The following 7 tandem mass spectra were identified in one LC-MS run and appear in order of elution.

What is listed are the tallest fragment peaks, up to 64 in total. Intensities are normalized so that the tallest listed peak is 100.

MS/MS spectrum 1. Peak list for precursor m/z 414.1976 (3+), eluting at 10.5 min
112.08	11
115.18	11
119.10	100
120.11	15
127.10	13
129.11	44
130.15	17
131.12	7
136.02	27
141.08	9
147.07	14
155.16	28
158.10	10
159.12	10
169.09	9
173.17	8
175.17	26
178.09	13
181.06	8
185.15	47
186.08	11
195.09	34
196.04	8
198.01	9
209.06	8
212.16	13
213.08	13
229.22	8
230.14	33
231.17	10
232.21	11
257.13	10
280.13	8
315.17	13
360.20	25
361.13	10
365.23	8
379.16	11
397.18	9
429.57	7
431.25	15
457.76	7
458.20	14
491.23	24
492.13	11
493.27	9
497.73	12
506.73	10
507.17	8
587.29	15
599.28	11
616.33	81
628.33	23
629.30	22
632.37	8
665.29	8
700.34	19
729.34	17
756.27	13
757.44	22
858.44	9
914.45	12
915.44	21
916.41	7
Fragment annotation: y1 +R at 175.17 | y2 +G at 232.21 | y3 +Q at 360.20 | y4 +M at 491.23 | y5 +H at 628.33 | y7 2+ +GA at 379.16 | y8 2+ +T at 429.57 | y9 +G at 914.45 | y9 2+ at 458.20 | y10 2+ +P at 506.73 | b2 +TQ at 230.14 | y1-NH3 at 158.10 | b2-H2O at 212.16 | b2-NH3 at 213.08
ID: TQPGTGAHMQGR (very high, 99%)
Measured neutral mass: 1239.571 Da

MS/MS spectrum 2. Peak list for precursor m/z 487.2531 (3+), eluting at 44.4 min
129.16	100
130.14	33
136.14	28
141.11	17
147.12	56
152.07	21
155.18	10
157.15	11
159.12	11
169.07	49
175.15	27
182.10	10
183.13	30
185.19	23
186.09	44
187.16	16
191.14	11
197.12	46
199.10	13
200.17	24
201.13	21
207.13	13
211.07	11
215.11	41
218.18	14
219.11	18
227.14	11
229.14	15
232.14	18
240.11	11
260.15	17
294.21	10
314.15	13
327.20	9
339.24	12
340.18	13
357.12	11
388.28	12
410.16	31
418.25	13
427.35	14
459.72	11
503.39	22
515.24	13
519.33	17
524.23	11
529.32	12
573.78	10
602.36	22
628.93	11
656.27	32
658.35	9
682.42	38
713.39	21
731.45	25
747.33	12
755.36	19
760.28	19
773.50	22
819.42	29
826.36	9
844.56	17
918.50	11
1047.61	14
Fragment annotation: y1 +K at 147.12 | y2 +L at 260.15 | y4 +GT at 418.25 | y5 +T at 519.33 | y6 +Y at 682.42 | y7 +H at 819.42 | y7 2+ at 410.16 | y8 +V at 918.50 | y8 2+ at 459.72 | y9 +E at 1047.61 | y10 2+ +V at 573.78 | b2 +GQ at 186.09 | b3 +Q at 314.15 | y1-H2O at 129.16 | b2-NH3 at 169.07 | b5-H2O or y9 2+ at 524.23 | imm Y at 136.14
ID: GQQVEVHYTGTLK (very high, 99%)
Measured neutral mass: 1458.737 Da

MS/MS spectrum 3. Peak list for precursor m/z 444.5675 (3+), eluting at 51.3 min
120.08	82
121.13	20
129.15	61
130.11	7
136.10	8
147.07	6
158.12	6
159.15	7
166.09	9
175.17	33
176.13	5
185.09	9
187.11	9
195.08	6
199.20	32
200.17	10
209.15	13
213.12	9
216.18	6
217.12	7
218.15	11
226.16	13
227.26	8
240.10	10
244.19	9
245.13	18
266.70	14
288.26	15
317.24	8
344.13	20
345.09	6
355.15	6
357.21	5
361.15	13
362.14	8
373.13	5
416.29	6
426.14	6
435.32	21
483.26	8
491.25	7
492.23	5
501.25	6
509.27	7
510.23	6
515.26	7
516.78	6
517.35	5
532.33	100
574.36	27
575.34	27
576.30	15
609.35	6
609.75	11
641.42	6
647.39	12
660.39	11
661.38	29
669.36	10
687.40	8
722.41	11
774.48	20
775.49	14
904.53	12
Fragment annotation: y1 +R at 175.17 | y2 +L at 288.26 | y3 +F at 435.32 | y3 2+ at 218.15 | y4 +P at 532.33 | y4 2+ at 266.70 | y5 +D at 647.39 | y7 +EK at 904.53 | y8 2+ +K at 516.78 | y9 2+ +D at 574.36 | y10 2+ +A at 609.75 | b2 +[Acetyl]-AA at 185.09 | y1-NH3 at 158.12 | imm F at 120.08
ID: [Acetyl]-AADKEKDPFLR (very high, 99%)
Measured neutral mass: 1330.681 Da

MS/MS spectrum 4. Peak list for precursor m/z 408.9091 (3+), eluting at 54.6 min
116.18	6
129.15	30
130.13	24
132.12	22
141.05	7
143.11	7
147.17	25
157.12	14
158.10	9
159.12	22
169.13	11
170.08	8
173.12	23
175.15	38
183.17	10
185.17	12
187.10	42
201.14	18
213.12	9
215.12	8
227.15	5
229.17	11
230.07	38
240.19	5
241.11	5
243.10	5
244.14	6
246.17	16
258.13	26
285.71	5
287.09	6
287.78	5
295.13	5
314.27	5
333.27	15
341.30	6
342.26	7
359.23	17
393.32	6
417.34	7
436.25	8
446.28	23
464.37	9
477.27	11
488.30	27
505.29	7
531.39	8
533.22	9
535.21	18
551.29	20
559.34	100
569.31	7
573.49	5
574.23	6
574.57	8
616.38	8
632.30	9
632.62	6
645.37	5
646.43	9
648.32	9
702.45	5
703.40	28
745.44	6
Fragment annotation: y1 +K at 147.17 | y2 +V at 246.17 | y3 +S at 333.27 | y4 +L at 446.28 | y5 +L at 559.34 | b2 +EV at 229.17 | b5 +KPD at 569.31 | y1-H2O at 129.15 | b4-H2O at 436.25 | b5-H2O at 551.29 | b6-H2O at 648.32 | a2 at 201.14
ID: EVKPDPLLSVK (very high, 99%)
Measured neutral mass: 1223.705 Da

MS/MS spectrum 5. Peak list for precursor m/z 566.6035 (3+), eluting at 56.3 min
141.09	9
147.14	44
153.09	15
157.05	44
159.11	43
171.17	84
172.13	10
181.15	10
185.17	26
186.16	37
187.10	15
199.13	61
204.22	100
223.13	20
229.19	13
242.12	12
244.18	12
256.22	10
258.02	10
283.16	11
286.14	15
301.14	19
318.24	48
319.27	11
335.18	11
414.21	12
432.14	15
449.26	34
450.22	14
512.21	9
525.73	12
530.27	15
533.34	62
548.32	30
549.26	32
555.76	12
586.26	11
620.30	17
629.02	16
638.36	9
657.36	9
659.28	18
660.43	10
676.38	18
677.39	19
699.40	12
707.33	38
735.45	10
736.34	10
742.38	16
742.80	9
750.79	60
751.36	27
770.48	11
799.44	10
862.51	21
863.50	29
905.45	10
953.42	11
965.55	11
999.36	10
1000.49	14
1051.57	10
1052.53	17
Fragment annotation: y1 +K at 147.14 | y2 +G at 204.22 | y3 +N at 318.24 | y4 +M at 449.26 | y5 +V at 548.32 | y6 +Q at 676.38 | y7 +W at 862.51 | y10 2+ +EQH at 629.02 | y12 2+ +GV at 707.33 | y13 2+ +S at 750.79 | y14 3+ +P at 533.34 | b2 +TP at 199.13 | b3 +S at 286.14 | b7 at 699.40 | y2-H2O at 186.16 | y3-NH3 at 301.14 | y5-H2O at 530.27 | b2-H2O at 181.15 | a2 at 171.17 | y7 2+ or y4-NH3 at 432.14 | imm W at 159.11
ID: TPSGVEQHWQVMNGK (very high, 99%)
Measured neutral mass: 1696.789 Da

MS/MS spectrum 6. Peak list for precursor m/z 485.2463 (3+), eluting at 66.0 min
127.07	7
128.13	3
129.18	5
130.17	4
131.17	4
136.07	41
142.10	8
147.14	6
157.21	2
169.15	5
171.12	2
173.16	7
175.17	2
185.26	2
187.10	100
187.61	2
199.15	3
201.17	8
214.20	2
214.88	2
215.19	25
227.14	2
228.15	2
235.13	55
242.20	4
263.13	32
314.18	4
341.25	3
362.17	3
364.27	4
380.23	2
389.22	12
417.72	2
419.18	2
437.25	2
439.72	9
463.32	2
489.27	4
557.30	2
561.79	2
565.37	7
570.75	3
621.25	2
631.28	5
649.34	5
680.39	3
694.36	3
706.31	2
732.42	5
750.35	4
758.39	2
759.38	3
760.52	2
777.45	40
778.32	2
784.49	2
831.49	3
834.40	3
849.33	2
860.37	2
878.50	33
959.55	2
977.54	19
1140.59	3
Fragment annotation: y1 +K at 147.14 | y4 +RFD at 565.37 | y5 +D at 680.39 | y6 +P at 777.45 | y6 2+ at 389.22 | y7 +T at 878.50 | y7 2+ at 439.72 | y8 +V at 977.54 | y8 2+ at 489.27 | y9 +Y at 1140.59 | y9 2+ at 570.75 | b2 +DV at 215.19 | b3 +V at 314.18 | y1-H2O at 129.18 | y6-H2O at 759.38 | a2 at 187.10 | imm Y at 136.07 | y6-H2O isotope at 760.52 | y6 isotope at 778.32
ID: DVVYVTPDRFDK (very high, 99%)
Measured neutral mass: 1452.717 Da

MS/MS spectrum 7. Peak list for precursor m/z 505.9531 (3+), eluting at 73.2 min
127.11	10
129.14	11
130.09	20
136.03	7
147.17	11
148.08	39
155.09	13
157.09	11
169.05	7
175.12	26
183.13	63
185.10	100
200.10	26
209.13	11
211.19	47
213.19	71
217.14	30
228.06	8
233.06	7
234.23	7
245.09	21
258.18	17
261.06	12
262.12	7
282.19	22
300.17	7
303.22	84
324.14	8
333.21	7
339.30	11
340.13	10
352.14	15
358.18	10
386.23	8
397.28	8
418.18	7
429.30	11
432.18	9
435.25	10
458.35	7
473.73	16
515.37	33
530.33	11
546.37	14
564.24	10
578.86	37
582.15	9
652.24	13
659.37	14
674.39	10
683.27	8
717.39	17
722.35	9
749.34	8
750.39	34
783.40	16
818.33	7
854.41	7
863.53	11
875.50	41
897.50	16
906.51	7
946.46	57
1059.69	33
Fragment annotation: y1 +R at 175.12 | y2 +K at 303.22 | y3 +D at 418.18 | y4 +P at 515.37 | y4 2+ at 258.18 | y6 +TT at 717.39 | y7 +T at 818.33 | y8 +G at 875.50 | y9 +A at 946.46 | y9 2+ at 473.73 | y10 +L at 1059.69 | y10 2+ at 530.33 | y11 2+ +P at 578.86 | y11 3+ at 386.23 | y12 2+ +F at 652.24 | b2 +VL at 213.19 | y1-H2O at 157.09 | a2 at 185.10
ID: VLFPLAGTTTPDKR (very high, 99%)
Measured neutral mass: 1514.837 Da

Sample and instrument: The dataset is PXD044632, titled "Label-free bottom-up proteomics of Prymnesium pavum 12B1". Sample organism: Prymnesium parvum. Sample conditions: strain: 12B1; material: lyophilized cell pellet; extract: tryptic peptides (urea/SDS lysate). Proteolysis: trypsin. Instrument = Orbitrap Fusion; fragmentation = HCD. Expect fragment mass errors of up to 0.5 m/z.